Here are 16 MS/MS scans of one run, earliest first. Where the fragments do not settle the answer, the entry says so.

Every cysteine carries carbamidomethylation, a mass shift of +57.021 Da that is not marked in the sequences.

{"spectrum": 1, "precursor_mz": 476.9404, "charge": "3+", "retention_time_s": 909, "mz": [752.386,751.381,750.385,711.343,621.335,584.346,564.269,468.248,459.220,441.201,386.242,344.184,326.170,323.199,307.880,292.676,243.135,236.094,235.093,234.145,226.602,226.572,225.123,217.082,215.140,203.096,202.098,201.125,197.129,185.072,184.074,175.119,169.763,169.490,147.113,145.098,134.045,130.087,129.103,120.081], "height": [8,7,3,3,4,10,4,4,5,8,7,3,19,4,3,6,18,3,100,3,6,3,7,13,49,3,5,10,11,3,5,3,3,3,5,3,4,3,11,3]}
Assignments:
m/z 147.113: y1
m/z 145.098: y3(2+)
m/z 386.242: y4
m/z 584.346: y6
m/z 292.676: y6(2+)
m/z 129.103: b2(2+)
m/z 130.087: y1-17
m/z 201.125: y2-17
Top candidate: KKSETVTAPTPAAK
Estimated confidence: 90%
Runners-up: n/a

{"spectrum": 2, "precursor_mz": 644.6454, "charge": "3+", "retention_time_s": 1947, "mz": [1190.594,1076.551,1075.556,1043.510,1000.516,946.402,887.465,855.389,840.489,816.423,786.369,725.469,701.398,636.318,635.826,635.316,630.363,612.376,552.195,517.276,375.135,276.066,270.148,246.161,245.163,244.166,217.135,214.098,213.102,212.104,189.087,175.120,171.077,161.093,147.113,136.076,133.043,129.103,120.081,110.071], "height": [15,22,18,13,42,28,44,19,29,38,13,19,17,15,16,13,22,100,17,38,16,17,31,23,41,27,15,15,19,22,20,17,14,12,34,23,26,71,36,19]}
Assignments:
m/z 175.120: y1
m/z 517.276: y4
m/z 630.363: y5
m/z 701.398: y6
m/z 816.423: y7
m/z 887.465: y8
m/z 786.369: b8
m/z 946.402: b9
m/z 270.148: internal-PTA
m/z 375.135: internal-DCV
m/z 133.043: C(cam) immonium
Top candidate: SGEKPTADCVADAIVENR
Estimated confidence: 90%
Runners-up: n/a

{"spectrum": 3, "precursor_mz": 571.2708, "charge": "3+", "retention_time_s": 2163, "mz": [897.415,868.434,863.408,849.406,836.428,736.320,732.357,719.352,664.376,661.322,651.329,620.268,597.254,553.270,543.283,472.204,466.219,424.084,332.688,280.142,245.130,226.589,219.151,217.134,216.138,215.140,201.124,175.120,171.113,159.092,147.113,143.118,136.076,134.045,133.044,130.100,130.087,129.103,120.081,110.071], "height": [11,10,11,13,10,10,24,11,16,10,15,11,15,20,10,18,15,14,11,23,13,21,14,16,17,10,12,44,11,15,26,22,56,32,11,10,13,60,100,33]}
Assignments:
m/z 147.113: y1
m/z 661.322: y6
m/z 732.357: y7
m/z 863.408: y8
m/z 553.270: y10(2+)
m/z 736.320: b6
m/z 849.406: b7
m/z 129.103: y1-18
m/z 130.087: y1-17
m/z 120.081: F immonium
Top candidate: SEKFDELMAAANEEK
Estimated confidence: 90%
Runners-up: n/a

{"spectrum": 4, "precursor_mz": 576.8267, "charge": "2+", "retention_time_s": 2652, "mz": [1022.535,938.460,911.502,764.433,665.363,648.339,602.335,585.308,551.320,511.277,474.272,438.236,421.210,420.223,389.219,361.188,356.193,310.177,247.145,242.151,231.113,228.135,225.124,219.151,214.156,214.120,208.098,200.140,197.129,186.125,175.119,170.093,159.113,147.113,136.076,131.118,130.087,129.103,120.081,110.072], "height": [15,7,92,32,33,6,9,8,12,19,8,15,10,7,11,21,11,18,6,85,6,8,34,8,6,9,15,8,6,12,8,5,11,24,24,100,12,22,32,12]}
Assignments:
m/z 147.113: y1
m/z 310.177: y2
m/z 438.236: y3
m/z 551.320: y4
m/z 665.363: y5
m/z 764.433: y6
m/z 911.502: y7
m/z 242.151: b2
m/z 389.219: b3
m/z 602.335: b5
m/z 129.103: y1-18
m/z 130.087: y1-17
m/z 420.223: y3-18
m/z 421.210: y3-17
m/z 648.339: y5-17
m/z 1022.535: y8-17
m/z 225.124: b2-17
m/z 585.308: b5-17
m/z 214.156: a2
m/z 186.125: internal-VN-28
m/z 200.140: internal-NL-28
m/z 214.120: internal-VN
m/z 219.151: internal-FV-28
m/z 228.135: internal-NL
m/z 247.145: internal-FV
m/z 356.193: internal-NLQ
m/z 361.188: internal-FVN
m/z 474.272: internal-FVNL
m/z 120.081: F immonium
m/z 136.076: Y immonium
Top candidate: LQFVNLQYK
Estimated confidence: 99%
Runners-up: n/a

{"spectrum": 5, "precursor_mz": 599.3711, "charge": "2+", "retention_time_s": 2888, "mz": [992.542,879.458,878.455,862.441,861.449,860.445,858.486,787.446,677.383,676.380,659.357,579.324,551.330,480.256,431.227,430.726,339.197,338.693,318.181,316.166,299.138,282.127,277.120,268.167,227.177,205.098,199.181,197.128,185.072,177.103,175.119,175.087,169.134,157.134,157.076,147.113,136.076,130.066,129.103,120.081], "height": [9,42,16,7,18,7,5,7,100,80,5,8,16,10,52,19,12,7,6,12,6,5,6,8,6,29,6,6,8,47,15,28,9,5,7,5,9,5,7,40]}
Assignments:
m/z 175.119: y1
m/z 787.446: y9
m/z 858.486: y10
m/z 227.177: b2
m/z 199.181: a2
Top candidate: LLLAGGIAGAVSR
Estimated confidence: 90%
Runners-up: n/a

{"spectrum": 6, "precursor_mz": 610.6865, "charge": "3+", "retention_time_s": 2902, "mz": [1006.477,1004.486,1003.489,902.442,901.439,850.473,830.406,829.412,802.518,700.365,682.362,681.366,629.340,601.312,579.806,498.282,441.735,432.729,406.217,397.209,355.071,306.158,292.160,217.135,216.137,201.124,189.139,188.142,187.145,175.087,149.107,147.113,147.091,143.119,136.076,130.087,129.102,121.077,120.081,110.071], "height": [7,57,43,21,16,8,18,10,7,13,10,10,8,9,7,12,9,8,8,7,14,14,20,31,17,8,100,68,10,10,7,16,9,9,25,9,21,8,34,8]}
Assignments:
m/z 147.113: y1
m/z 306.158: b5(2+)
m/z 406.217: b7(2+)
m/z 441.735: b8(2+)
m/z 498.282: b9(2+)
m/z 579.806: b10(2+)
m/z 629.340: b11(2+)
m/z 129.102: y1-18
m/z 130.087: y1-17
m/z 147.091: b3-18(2+)
m/z 397.209: b7-18(2+)
m/z 432.729: b8-18(2+)
m/z 110.071: H immonium
m/z 136.076: Y immonium
Top candidate: GRPYHISALYVVDLVK
Estimated confidence: 90%
Runners-up: n/a

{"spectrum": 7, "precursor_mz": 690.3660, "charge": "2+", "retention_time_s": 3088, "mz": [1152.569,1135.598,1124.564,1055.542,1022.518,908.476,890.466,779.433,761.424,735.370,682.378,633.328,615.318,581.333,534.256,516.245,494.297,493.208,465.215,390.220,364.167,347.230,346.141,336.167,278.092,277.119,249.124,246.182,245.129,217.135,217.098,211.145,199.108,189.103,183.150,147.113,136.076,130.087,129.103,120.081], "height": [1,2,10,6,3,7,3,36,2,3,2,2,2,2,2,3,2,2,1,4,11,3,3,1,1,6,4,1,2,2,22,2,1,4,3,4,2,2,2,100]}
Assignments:
m/z 147.113: y1
m/z 735.370: y6
m/z 1022.518: y9
m/z 1135.598: y10
m/z 245.129: b2
m/z 129.103: y1-18
m/z 130.087: y1-17
m/z 217.135: a2
m/z 183.150: internal-PL-28
m/z 211.145: internal-PL
m/z 249.124: internal-TF
m/z 120.081: F immonium
Top candidate: FPLSSLPENTFK
Estimated confidence: 90%
Runners-up: n/a

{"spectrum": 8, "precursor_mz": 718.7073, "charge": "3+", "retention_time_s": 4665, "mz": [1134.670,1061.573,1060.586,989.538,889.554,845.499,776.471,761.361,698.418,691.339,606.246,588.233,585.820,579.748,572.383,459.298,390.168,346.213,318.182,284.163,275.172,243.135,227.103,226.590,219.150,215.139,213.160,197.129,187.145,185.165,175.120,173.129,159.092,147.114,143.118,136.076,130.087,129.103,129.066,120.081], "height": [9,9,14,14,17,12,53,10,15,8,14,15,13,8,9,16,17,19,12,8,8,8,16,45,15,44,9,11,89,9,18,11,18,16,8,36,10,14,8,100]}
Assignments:
m/z 147.114: y1
m/z 275.172: y2
m/z 346.213: y3
m/z 459.298: y4
m/z 572.383: y5
m/z 776.471: y7
m/z 889.554: y8
m/z 1134.670: y11
m/z 215.139: b2
m/z 761.361: b7
m/z 129.103: y1-18
m/z 130.087: y1-17
m/z 197.129: b2-18
m/z 284.163: b3-18
m/z 187.145: a2
m/z 243.135: internal-IE
m/z 318.182: internal-LGF
m/z 120.081: F immonium
Top candidate: TISIECGMQSSALGFLLAQK
Estimated confidence: 99%
Runners-up: n/a

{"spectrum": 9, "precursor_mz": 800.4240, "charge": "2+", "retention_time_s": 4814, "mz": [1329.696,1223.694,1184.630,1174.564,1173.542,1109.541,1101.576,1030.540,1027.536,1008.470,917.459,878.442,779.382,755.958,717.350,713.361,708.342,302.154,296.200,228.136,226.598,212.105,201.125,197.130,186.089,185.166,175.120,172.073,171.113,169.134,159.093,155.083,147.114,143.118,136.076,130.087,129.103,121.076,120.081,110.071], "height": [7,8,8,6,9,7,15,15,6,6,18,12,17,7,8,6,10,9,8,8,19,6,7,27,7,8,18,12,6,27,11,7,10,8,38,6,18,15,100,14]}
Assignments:
m/z 175.120: y1
m/z 717.350: y5
m/z 917.459: y7
m/z 1030.540: y8
m/z 1101.576: y9
m/z 1329.696: y11
m/z 172.073: b2
m/z 201.125: internal-LS
m/z 120.081: F immonium
m/z 136.076: Y immonium
Top candidate: GNVDLALSIFYTMR
Estimated confidence: 99%
Runners-up: n/a

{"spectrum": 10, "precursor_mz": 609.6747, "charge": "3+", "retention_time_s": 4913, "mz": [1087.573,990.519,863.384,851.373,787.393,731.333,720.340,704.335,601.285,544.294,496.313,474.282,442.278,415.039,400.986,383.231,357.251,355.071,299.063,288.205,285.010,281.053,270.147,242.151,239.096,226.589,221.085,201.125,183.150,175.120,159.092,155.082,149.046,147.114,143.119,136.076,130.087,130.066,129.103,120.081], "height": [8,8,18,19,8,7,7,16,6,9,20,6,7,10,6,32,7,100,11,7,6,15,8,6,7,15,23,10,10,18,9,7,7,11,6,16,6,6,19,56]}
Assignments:
m/z 147.114: y1
m/z 357.251: y3
m/z 990.519: y8
m/z 1087.573: y9
m/z 544.294: y9(2+)
m/z 242.151: b2
m/z 129.103: y1-18
m/z 130.087: y1-17
m/z 731.333: internal-PGFGWW
m/z 120.081: F immonium
m/z 159.092: W immonium
Top candidate: IQGGIATVPGFGWWPIK
Estimated confidence: 90%
Runners-up: n/a

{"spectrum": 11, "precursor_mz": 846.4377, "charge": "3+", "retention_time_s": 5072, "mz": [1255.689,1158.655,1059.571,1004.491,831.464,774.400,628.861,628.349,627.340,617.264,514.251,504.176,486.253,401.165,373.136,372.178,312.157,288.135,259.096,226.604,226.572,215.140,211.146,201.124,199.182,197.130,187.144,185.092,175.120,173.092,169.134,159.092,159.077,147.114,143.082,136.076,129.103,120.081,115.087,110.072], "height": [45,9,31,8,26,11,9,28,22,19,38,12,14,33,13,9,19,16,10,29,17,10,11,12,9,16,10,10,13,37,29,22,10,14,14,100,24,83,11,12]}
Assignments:
m/z 147.114: y1
m/z 831.464: y7
m/z 1059.571: y9
m/z 1158.655: y10
m/z 1255.689: y11
m/z 628.349: y11(2+)
m/z 504.176: b5
m/z 617.264: b6
m/z 129.103: y1-18
m/z 115.087: internal-AA-28
m/z 143.082: internal-AA
m/z 169.134: internal-PV-28
m/z 187.144: internal-IT-28
m/z 197.130: internal-PV
m/z 215.140: internal-IT
m/z 312.157: internal-PVD
m/z 373.136: internal-DDAA
m/z 120.081: F immonium
m/z 136.076: Y immonium
Top candidate: MDDAAIIGGAFGYPVDITNNIELK
Estimated confidence: 90%
Runners-up: n/a

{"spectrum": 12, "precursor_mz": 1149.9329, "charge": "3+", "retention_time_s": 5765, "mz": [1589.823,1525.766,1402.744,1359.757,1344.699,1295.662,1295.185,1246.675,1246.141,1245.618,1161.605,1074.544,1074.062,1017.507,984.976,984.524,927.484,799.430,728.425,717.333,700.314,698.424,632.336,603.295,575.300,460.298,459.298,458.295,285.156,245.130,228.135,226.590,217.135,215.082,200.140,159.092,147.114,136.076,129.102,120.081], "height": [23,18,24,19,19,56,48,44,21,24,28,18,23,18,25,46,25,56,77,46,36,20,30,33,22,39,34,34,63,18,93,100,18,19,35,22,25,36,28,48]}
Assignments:
m/z 147.114: y1
m/z 799.430: y8
m/z 1017.507: y19(2+)
m/z 1074.062: y20(2+)
m/z 1245.618: y23(2+)
m/z 1344.699: y25(2+)
m/z 1525.766: y28(2+)
m/z 228.135: b2
m/z 285.156: b3
m/z 632.336: b6
m/z 129.102: y1-18
m/z 200.140: a2
m/z 120.081: F immonium
Top candidate: NLGLSFQVVDDILDFTQSTEQLGKPAANDLAK
Estimated confidence: 90%
Runners-up: n/a

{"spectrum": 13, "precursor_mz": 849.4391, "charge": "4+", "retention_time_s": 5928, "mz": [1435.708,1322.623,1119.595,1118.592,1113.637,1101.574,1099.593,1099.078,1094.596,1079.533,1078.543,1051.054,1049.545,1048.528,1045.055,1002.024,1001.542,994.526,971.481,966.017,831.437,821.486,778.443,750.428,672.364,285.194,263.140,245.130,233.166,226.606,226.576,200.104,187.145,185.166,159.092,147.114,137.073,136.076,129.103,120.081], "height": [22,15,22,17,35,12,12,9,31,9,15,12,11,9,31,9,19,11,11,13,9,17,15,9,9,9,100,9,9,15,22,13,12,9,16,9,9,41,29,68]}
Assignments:
m/z 147.114: y1
m/z 1113.637: y11
m/z 966.017: y18(2+)
m/z 1001.542: y19(2+)
m/z 1045.055: y20(2+)
m/z 1094.596: y21(2+)
m/z 200.104: b3
m/z 129.103: y1-18
m/z 120.081: F immonium
Top candidate: AAGLSLTM(+15.99)FDAIVSADAFENLKPAPDIFLAAAK
Estimated confidence: 60%
Runners-up: n/a

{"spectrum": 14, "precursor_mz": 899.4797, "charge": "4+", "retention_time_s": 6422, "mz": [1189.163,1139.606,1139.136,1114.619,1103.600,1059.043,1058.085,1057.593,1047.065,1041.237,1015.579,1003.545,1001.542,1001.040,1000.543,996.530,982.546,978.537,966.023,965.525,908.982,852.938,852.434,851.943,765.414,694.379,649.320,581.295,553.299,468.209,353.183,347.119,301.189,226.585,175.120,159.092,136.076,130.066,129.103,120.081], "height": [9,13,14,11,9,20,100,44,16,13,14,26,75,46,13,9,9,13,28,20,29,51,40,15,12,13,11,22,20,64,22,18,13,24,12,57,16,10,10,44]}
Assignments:
m/z 175.120: y1
m/z 978.537: y17(2+)
m/z 1047.065: y18(2+)
m/z 1103.600: y19(2+)
m/z 1139.136: y20(2+)
m/z 347.119: b2
m/z 1015.579: y8-17
m/z 120.081: F immonium
m/z 159.092: W immonium
Top candidate: WCQLGGLWAFVALHGAFALIGFM(+15.99)LRQFELAR
Estimated confidence: 60%
Runners-up: n/a

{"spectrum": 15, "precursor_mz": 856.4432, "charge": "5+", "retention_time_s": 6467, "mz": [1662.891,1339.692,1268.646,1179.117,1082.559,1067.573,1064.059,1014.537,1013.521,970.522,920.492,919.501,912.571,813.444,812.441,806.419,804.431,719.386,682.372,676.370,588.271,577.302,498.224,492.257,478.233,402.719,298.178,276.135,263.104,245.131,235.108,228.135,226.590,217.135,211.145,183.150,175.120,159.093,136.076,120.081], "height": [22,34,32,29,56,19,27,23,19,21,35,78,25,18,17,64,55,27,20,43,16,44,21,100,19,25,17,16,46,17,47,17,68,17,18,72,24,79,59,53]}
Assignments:
m/z 175.120: y1
m/z 492.257: y4
m/z 719.386: y6
m/z 806.419: y7
m/z 919.501: y8
m/z 1082.559: y9
m/z 1268.646: y10
m/z 1339.692: y11
m/z 1662.891: y14
m/z 1067.573: y19(2+)
m/z 478.233: b4
m/z 577.302: b5
m/z 676.370: b6
m/z 804.431: b7
m/z 183.150: internal-PI-28
m/z 211.145: internal-PI
m/z 217.135: internal-PF-28
m/z 228.135: internal-QV
m/z 245.131: internal-PF
m/z 276.135: internal-FQ
m/z 298.178: internal-TPV
m/z 120.081: F immonium
m/z 136.076: Y immonium
m/z 159.093: W immonium
Top candidate: TTFQVVQPINGDPFIGSLETPVTSSPLIAWYLSNLPGYR
Estimated confidence: 90%
Runners-up: n/a

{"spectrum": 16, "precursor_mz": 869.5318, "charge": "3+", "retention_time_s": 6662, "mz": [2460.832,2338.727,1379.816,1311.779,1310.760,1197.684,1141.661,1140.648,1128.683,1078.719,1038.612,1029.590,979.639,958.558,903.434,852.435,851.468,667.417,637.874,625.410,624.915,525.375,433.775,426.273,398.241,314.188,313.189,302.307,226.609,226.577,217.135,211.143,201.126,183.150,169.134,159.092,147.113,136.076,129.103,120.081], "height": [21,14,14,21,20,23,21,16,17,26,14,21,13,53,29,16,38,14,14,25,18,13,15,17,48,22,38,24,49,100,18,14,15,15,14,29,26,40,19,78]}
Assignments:
m/z 147.113: y1
m/z 958.558: y9
m/z 1029.590: y10
m/z 1128.683: y11
m/z 525.375: b5
m/z 433.775: b8(2+)
m/z 979.639: b9
m/z 1078.719: b10
m/z 624.915: b12(2+)
m/z 129.103: y1-18
m/z 398.241: internal-GVLQ
m/z 667.417: internal-PFPLVI
m/z 120.081: F immonium
Top candidate: KLALVPFPLVIGMVVAGVLQETALK
Estimated confidence: 90%
Runners-up: n/a

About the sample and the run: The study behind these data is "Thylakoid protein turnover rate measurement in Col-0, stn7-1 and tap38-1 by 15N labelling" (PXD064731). Origin (species): Arabidopsis thaliana. Thylakoid proteins reduced (TCEP), alkylated (iodoacetamide), trypsin in-solution digest, C18 desalting; nano-LC (Ultimate 3000, PepMap C18) on Orbitrap Exploris 240 with a long acetonitrile gradient; 15N metabolic labelling for turnover. Conditions of this sample: strain: Col-0; genotype: wild type; treatment: 15N metabolic labelling. Digestion of the proteins employed trypsin. The fragmentation method was HCD, and the measurements were made on Orbitrap Exploris 240.